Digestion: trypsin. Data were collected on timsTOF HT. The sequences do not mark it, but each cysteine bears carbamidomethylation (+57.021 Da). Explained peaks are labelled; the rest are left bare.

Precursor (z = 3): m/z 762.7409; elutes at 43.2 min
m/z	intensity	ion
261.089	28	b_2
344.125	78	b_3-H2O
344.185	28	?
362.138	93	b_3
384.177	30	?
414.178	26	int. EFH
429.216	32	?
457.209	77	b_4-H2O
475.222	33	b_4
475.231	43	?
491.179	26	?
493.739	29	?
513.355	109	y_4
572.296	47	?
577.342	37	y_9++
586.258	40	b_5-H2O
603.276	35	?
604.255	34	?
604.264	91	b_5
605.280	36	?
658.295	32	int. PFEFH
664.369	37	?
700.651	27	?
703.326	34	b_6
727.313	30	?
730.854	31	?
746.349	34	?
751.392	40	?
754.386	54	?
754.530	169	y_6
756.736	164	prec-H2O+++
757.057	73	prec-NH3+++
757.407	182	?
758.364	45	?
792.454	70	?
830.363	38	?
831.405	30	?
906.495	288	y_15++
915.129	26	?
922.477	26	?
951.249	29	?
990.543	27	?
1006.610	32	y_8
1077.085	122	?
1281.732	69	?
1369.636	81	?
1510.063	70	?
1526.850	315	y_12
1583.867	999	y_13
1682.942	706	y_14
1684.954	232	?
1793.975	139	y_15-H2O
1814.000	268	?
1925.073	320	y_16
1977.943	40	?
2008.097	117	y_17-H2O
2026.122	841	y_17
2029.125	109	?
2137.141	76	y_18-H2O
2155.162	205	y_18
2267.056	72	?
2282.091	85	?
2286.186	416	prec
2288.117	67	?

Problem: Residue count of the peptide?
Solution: 19 residues in total.

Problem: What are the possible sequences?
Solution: METIEVGPFEFHDKIPLKR (0.99)